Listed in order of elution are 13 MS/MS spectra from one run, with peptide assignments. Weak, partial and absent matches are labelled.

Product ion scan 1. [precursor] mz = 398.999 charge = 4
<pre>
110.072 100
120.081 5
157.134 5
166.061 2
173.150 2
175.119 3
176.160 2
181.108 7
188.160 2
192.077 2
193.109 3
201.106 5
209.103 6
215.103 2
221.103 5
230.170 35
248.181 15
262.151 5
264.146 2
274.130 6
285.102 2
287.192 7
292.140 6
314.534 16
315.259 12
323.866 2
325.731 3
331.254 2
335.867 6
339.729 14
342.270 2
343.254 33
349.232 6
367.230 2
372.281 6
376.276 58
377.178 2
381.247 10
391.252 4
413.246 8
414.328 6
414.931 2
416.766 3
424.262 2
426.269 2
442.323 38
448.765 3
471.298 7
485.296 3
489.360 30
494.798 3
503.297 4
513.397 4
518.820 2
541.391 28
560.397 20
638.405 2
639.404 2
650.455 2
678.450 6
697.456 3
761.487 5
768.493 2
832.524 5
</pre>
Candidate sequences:
#1 (tmt)-IVVHM(ox)AHALK(tmt) (0.99)
Elemental formula: C67[13C]8H127N17[15N]2O16S
Backbone bonds with an ion: 9 of 9
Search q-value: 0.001
Protein: Acetyl-CoA acetyltransferase, mitochondrial (Acat1, Q8QZT1)
Precursor neutral mass: 1591.967 Da
Order taken from the database: none
Peak identities:
110.072  Imm-H
181.108  AH-CO internal
209.103  AH internal
230.170  tag ion
285.102  HM(ox) internal
315.259  a1
339.729  b4^2
343.254  b1
349.232  y4^2
376.276  y1
413.246  b5^2
414.328  a2
442.323  b2
448.765  b6^2
489.360  y2
513.397  a3
541.391  b3
560.397  y3
650.455  a4
678.450  b4
697.456  y4
761.487  b5-CH4SO
768.493  y5
832.524  b6-CH4SO

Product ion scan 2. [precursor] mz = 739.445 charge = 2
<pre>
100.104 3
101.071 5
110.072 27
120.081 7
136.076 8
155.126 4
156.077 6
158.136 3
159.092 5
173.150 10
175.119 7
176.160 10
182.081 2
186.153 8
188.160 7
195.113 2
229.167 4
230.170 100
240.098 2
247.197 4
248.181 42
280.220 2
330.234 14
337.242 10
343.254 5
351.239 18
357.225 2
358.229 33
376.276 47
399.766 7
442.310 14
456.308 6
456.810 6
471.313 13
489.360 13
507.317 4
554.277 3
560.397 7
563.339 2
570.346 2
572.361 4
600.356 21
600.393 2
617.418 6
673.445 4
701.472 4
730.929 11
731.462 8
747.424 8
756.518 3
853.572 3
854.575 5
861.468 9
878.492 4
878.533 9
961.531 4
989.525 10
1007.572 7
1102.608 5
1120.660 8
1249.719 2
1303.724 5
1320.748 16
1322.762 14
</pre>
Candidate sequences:
#1 (tmt)-QLEFNQIK(tmt) (0.99)
Elemental formula: C62[13C]8H114N14[15N]2O18
Backbone bonds with an ion: 7 of 7
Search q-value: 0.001
Precursor neutral mass: 1476.875 Da
Peptide ends: one end was not made by the enzyme
Order taken from the database: none
Peak identities:
101.071  Imm-Q
120.081  Imm-F
230.170  tag ion
330.234  a1
358.229  b1
376.276  y1
471.313  b2
489.360  y2
572.361  a3
600.356  b3
600.393  y3-NH3
617.418  y3
730.929  prec-NH3^2
731.462  y4
747.424  b4
861.468  b5
878.533  y5
961.531  a6
989.525  b6
1007.572  y6
1102.608  b7
1120.660  y7

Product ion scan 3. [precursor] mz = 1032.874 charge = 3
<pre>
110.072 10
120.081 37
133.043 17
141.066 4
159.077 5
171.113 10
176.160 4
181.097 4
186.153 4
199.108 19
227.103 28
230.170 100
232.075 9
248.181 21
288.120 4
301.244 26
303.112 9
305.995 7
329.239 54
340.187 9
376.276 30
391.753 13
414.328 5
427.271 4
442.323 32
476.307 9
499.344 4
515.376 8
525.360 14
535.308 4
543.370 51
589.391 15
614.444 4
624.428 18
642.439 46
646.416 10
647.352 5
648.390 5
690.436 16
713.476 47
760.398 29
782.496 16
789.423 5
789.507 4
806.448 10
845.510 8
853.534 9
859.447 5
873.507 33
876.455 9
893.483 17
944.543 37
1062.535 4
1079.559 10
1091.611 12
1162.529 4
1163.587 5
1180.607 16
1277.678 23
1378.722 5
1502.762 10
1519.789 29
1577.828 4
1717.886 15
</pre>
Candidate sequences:
#1 (tmt)-VLTVAC(cam)AFTGEPTPEITWSC(cam)GGRK(tmt) as its M+1 isotope (0.99)
Elemental formula: C131[13C]8H221N33[15N]2O40S2
Backbone bonds with an ion: 17 of 23
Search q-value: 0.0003
Protein: Titin (Ttn, A2ASS6)
Precursor neutral mass: 3095.600 Da (M+1 peak)
Order taken from the database: T9-E11, P12-T13, P14-E15, G21-R23
Peak identities:
120.081  Imm-F
133.043  Imm-C(cam)
141.066  TG-H2O internal
159.077  TG internal
171.113  VA internal
181.097  PT-H2O internal
199.108  PT internal
227.103  EP internal
230.170  tag ion
232.075  AC(cam) internal
288.120  TGE internal
301.244  a1
303.112  AC(cam)A internal
329.239  b1
340.187  PEI internal
376.276  y1
414.328  a2
442.323  b2
515.376  a3
525.360  b3-H2O
543.370  b3
614.444  a4
624.428  b4-H2O
642.439  b4
646.416  y4
647.352  y9^2
713.476  b5
760.398  y11^2
789.423  y5-NH3
806.448  y5
845.510  a6
859.447  y13^2
873.507  b6
876.455  y6-NH3
893.483  y6
944.543  b7
1062.535  y7-NH3
1079.559  y7
1091.611  b8
1163.587  y8-NH3
1180.607  y8
1378.722  b11
1502.762  y11-NH3
1519.789  y11
1717.886  y13

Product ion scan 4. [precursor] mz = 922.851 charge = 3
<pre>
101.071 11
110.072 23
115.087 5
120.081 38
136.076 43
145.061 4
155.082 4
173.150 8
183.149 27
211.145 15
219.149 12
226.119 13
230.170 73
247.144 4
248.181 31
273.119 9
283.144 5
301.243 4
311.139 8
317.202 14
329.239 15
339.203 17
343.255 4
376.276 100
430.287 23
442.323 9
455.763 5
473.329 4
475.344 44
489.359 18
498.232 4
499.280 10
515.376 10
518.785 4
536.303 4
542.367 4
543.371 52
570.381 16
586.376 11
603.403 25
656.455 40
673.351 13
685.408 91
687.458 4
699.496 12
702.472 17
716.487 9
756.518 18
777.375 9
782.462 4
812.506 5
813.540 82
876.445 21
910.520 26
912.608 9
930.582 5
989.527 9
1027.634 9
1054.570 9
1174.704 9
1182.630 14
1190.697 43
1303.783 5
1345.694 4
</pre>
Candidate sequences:
#1 (tmt)-VLQDPQSGQYFVFDVPLQVK(tmt) as its M+1 isotope (0.99)
Elemental formula: C124[13C]8H203N27[15N]2O35
Backbone bonds with an ion: 17 of 19
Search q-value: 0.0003
Protein: Cardiac-enriched FHL2-interacting protein (CEFIP, D3Z1D3)
Precursor neutral mass: 2765.531 Da (M+1 peak)
Order taken from the database: S7-G8, F11-V12
Peak identities:
101.071  Imm-Q
120.081  Imm-F
136.076  Imm-Y
145.061  SG internal
183.149  PL-CO internal
211.145  PL internal
219.149  FV-CO internal
226.119  PQ internal
230.170  tag ion
247.144  FV internal
273.119  QSG internal
283.144  YF-CO internal
301.243  a1
311.139  YF internal
329.239  b1
339.203  PLQ internal
376.276  y1
442.323  b2
475.344  y2
498.232  PQSGQ internal
570.381  b3
586.376  y3-NH3
603.403  y3
685.408  b4
716.487  y4
782.462  b5
813.540  y5
910.520  b6
912.608  y6
1027.634  y7
1054.570  b8
1174.704  y8
1182.630  b9
1345.694  b10

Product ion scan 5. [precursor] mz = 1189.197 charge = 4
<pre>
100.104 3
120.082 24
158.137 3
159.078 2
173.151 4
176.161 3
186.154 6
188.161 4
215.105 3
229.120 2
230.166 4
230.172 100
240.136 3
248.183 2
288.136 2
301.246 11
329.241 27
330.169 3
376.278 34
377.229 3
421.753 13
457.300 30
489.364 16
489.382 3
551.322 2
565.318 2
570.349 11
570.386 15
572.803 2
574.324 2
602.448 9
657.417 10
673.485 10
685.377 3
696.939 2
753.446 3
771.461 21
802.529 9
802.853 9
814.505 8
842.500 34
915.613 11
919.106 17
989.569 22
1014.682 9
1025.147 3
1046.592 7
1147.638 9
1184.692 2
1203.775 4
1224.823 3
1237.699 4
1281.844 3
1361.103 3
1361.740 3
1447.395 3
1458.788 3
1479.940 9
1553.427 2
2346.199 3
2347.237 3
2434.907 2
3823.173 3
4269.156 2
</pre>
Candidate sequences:
#1 (tmt)-VQLSNAFGTVDATLDVEIQDK(tmt)PDK(tmt)PTGPIVIEALLK(tmt) as its M+2 isotope (0.98)
Elemental formula: C204[13C]16H364N46[15N]4O64
Backbone bonds with an ion: 24 of 35
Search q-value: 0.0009
Protein: Titin (Ttn, A2ASS6)
Precursor neutral mass: 4752.759 Da (M+2 peak)
Order taken from the database: V10-D11, A12-L14, D15-D20, P22-D23, P25-T26, P28-I29
Peak identities:
120.082  Imm-F
159.078  GT internal
215.105  VD internal
229.120  LD internal
230.172  tag ion
301.246  a1
329.241  b1
330.169  TLD internal
376.278  y1
457.300  b2
489.364  y2
570.349  DK(tmt)P internal
570.386  b3
602.448  y3
657.417  b4
673.485  y4
685.377  DK(tmt)PD internal
753.446  b5-H2O
771.461  b5
802.529  y5
802.853  y16^3
814.505  a6
842.500  b6
915.613  y6
919.106  y13^2
989.569  b7
1014.682  y7
1025.147  y15^2
1046.592  b8
1147.638  b9
1203.775  y16^2
1224.823  y9
1281.844  y10
1361.740  b11
1479.940  y12
1553.427  y22^2
2346.199  b20

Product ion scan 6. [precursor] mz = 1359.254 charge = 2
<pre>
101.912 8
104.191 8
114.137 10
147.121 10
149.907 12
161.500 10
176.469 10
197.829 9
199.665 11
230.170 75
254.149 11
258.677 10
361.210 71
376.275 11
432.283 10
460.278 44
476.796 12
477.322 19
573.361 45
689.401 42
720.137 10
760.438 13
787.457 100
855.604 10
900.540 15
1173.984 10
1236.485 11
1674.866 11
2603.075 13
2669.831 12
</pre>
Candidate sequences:
#1 (tmt)-MVLVDLPGVINTVTSGMAPDTK(tmt) as its M+1 isotope (0.80)
#2 (tmt)-MVLVDLPGVIN(deam)TVTSGMAPDTK(tmt) (0.10)
Either deamidation, or the instrument picked a heavier isotope.
Precursor neutral mass: 2716.493 Da (M+1 peak)
Peak identities (top candidate):
230.170  tag ion
254.149  PGV internal
361.210  b1
376.275  y1
432.283  a2
460.278  b2
477.322  y2
573.361  b3
689.401  y4
760.438  y5
787.457  b5
900.540  b6

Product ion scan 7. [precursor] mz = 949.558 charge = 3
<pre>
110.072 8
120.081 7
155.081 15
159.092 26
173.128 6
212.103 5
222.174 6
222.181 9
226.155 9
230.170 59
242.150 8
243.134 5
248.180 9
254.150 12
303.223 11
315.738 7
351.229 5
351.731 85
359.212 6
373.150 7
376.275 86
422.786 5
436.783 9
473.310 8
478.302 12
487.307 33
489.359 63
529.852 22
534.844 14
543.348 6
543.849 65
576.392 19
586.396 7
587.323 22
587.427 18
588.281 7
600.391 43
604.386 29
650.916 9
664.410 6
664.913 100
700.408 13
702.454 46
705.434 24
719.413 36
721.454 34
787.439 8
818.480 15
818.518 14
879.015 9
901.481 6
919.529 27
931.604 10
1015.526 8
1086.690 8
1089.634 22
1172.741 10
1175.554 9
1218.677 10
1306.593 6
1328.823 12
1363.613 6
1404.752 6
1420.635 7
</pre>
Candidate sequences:
#1 (tmt)-K(tmt)N(deam)GLTLIELWEGLTVDDIK(tmt) as its M+1 isotope (0.90)
Elemental formula: C122[13C]12H220N25[15N]3O38
Backbone bonds with an ion: 16 of 18
Protein: Succinyl-CoA:3-ketoacid coenzyme A transferase 1, mitochondrial (Oxct1, Q9D0K2)
Precursor neutral mass: 2845.652 Da (M+1 peak)
Order taken from the database: G3-L4, G12-L13
Peak identities:
159.092  Imm-W
230.170  tag ion
243.134  IE internal
351.731  b2^2
373.150  WEG internal
376.275  y1
436.783  b4^2
478.302  b5-H2O^2
487.307  b5^2
489.359  y2
534.844  b6-H2O^2
543.849  b6^2
587.427  b1
600.391  b7^2
604.386  y3
664.913  b8^2
702.454  b2
719.413  y4
721.454  b9^2
818.480  y5
879.015  b11^2
919.529  y6
1086.690  b6
1089.634  y8
1218.677  y9
1328.823  b8
1404.752  y10

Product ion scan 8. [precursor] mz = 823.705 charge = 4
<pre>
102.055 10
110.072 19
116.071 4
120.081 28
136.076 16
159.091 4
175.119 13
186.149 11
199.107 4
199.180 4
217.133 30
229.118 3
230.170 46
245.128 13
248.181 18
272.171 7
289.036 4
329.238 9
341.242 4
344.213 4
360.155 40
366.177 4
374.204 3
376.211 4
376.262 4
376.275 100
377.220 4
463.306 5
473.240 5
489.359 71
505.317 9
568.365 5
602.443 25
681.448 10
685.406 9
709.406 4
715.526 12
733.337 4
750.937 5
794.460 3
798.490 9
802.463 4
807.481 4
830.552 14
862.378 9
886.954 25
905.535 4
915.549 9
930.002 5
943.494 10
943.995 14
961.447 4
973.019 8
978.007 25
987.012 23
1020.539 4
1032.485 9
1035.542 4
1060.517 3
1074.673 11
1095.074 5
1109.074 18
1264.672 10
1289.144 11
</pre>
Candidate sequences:
#1 (tmt)-NMEEEVAITRIEQLSPFPFDLLLK(tmt) as its M+1 isotope (0.99)
Elemental formula: C145[13C]8H246N32[15N]2O43S
Backbone bonds with an ion: 15 of 23
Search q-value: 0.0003
Protein: 2-oxoglutarate dehydrogenase complex component E1 (Ogdh, Q60597)
Precursor neutral mass: 3290.791 Da (M+1 peak)
Order taken from the database: M2-E4, I8-Q13, P18-F19
Peak identities:
102.055  Imm-E
120.081  Imm-F
217.133  PF-CO internal
229.118  EV internal
230.170  tag ion
245.128  PF internal
344.213  b1
360.155  PFD internal
376.275  y1
473.240  PFDL internal
489.359  y2
602.443  y3
715.526  y4
733.337  b4
830.552  y5
862.378  b5
886.954  b13^2
943.494  b14^2
943.995  b14^2 iso1
961.447  b6
978.007  b15-H2O^2
987.012  b15^2
1032.485  b7
1035.542  b16^2
1074.673  y7
1109.074  b17^2

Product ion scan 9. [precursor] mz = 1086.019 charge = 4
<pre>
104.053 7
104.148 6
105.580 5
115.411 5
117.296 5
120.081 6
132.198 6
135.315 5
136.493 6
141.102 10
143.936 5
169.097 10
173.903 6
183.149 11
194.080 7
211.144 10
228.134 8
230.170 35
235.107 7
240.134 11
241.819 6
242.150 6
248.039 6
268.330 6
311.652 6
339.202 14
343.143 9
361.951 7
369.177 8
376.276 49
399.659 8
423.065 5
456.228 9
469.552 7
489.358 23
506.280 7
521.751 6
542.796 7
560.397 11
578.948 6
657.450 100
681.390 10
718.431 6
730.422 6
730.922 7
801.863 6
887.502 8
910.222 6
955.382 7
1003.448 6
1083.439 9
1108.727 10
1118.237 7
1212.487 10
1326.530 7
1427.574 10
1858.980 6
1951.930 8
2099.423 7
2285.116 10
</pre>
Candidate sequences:
#1 (tmt)-FEEC(cam)C(cam)QENTPMNIFMC(cam)TYFMPAAEPLQLPAIK(tmt) as its M+2 isotope (0.80)
#2 (tmt)-FEEC(cam)C(cam)QENTPMN(deam)IFMC(cam)TYFMPAAEPLQLPAIK(tmt) as its M+1 isotope (0.10)
Either deamidation, or the instrument picked a heavier isotope.
Protein: Vitamin D-binding protein (Gc, P21614)
Precursor neutral mass: 4340.047 Da (M+2 peak)
Peak identities (top candidate):
104.053  Imm-M
120.081  Imm-F
141.102  PA-CO internal
169.097  PA internal
183.149  PL-CO internal
211.144  PL internal
228.134  NI internal
230.170  tag ion
240.134  PAA internal
242.150  LQ internal
339.202  PLQ internal
343.143  PMN internal
369.177  PAAE internal
376.276  y1
456.228  PMNI internal
489.358  y2
506.280  b2
560.397  y3
657.450  y4
955.382  b5
1083.439  b6
1108.727  y8
1212.487  b7
1326.530  b8
1427.574  b9

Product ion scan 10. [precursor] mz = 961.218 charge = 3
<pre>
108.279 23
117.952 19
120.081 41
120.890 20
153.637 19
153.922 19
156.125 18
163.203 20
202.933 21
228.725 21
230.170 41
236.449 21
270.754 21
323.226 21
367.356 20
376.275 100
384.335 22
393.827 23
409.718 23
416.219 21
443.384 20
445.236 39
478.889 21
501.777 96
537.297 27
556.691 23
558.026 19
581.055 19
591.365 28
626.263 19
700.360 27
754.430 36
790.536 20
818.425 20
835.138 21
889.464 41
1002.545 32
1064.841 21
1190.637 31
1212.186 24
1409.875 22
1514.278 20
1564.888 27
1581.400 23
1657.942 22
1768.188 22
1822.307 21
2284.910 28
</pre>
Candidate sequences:
#1 (tmt)-AEM(ox)LQALASLEAVLLQTVYNTK(tmt) as its M+1 isotope (0.90)
Elemental formula: C123[13C]8H220N28[15N]2O39S
Backbone bonds with an ion: 6 of 21
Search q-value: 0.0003
Protein: Basement membrane-specific heparan sulfate proteoglycan core protein (Hspg2, Q05793)
Precursor neutral mass: 2880.632 Da (M+1 peak)
Order taken from the database: A1-Q5, A8-V18, N20-T21
Peak identities:
230.170  tag ion
376.275  y1
591.365  y3
754.430  y4
818.425  b5
889.464  b6
1002.545  b7

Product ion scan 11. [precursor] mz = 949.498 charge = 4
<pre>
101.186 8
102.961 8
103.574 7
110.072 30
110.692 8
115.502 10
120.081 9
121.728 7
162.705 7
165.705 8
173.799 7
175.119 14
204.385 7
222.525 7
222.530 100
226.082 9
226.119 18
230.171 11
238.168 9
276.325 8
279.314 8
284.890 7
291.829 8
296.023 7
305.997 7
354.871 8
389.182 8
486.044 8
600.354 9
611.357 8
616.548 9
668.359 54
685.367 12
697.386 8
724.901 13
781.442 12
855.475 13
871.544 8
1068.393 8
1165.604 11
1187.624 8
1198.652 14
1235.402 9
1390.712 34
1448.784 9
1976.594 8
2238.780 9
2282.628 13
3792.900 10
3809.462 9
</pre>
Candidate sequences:
#1 (tmt)-LDAAIENIEHLLASENQAIEPQYFGLSYLFR as its M+1 isotope (0.80)
#2 (tmt)-LDAAIENIEHLLASEN(deam)QAIEPQYFGLSYLFR (0.05)
Either deamidation, or the instrument picked a heavier isotope.
Protein: Leucine-rich PPR motif-containing protein, mitochondrial (Lrpprc, Q6PB66)
Precursor neutral mass: 3793.963 Da (M+1 peak)
Peak identities (top candidate):
110.072  Imm-H
120.081  Imm-F
175.119  y1
230.171  tag ion
389.182  PQY internal
600.354  b4
668.359  b10^2
685.367  y5
724.901  b11^2
781.442  b12^2
855.475  y7
1165.604  y9
1198.652  b9
1390.712  y11
1448.784  b11

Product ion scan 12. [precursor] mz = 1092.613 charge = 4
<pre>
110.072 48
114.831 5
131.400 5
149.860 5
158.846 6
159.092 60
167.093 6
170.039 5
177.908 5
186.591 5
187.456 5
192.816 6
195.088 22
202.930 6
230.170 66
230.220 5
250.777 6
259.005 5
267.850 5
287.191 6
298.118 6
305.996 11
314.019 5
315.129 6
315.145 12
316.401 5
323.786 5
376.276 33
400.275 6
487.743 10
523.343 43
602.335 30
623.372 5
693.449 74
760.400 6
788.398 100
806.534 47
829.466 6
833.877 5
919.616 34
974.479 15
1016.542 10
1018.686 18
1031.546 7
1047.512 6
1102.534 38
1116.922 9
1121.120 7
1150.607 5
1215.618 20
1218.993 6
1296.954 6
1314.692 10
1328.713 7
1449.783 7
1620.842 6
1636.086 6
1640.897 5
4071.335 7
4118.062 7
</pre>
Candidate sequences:
#1 (tmt)-GLSDGEWQLVLNVWGK(tmt)VEADLAGHGQEVLIGLFK(tmt) as its M+2 isotope (0.85)
Elemental formula: C193[13C]12H321N46[15N]3O55
Backbone bonds with an ion: 16 of 33
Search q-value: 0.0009
Protein: Myoglobin (Mb, P04247)
Precursor neutral mass: 4366.423 Da (M+2 peak)
Order taken from the database: S3-D4, G5-E6, L11-V13, W14-K16, V17-E27, G31-L32
Peak identities:
110.072  Imm-H
159.092  Imm-W
167.093  GH-CO internal
195.088  GH internal
230.170  tag ion
287.191  b1
315.129  GQE internal
315.145  WQ internal
376.276  y1
400.275  b2
523.343  y2
602.335  b4
693.449  y4
760.400  a6
788.398  b6
806.534  y5
919.616  y6
974.479  b7
1018.686  y7
1102.534  b8
1121.120  b16^2
1215.618  b9
1314.692  b10
1640.897  b13

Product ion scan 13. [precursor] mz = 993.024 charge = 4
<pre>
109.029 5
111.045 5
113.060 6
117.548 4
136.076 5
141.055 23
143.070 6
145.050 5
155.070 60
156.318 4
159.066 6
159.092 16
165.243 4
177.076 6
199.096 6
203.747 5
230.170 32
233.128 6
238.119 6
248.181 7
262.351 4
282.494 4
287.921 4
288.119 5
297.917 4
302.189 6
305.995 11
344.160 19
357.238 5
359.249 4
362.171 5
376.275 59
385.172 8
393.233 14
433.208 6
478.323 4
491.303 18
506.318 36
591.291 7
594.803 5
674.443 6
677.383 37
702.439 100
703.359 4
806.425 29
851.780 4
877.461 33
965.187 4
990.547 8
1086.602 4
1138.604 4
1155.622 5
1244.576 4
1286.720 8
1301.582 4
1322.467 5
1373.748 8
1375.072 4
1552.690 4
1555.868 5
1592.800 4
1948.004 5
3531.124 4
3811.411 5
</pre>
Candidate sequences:
#1 (tmt)-YIPVPSAESLSPYTAWISAISDTDALLAEWDK(tmt) as its M+1 isotope (0.90)
Elemental formula: C178[13C]8H281N37[15N]2O56
Backbone bonds with an ion: 13 of 31
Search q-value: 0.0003
Protein: von Willebrand factor A domain-containing protein 8 (Vwa8, Q8CC88)
Precursor neutral mass: 3968.067 Da (M+1 peak)
Order taken from the database: P3-V4, P5-E8, S9-L10, P12-I20, S21-L26
Peak identities:
136.076  Imm-Y
159.092  Imm-W
230.170  tag ion
288.119  SAE internal
344.160  PYT-H2O internal
359.249  y1-NH3
362.171  PYT internal
376.275  y1
385.172  PSAE internal
393.233  b1
433.208  PYTA internal
478.323  a2
491.303  y2
506.318  b2
674.443  a4
677.383  y3
702.439  b4
806.425  y4
877.461  y5
990.547  y6
1086.602  b8
1155.622  b9-H2O
1286.720  b10
1373.748  b11
1592.800  y12

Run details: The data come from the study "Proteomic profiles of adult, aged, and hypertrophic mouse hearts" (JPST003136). Species sampled: Mus musculus. The digesting enzyme was trypsin. Mass spectrometer Q Exactive, fragmentation HCD.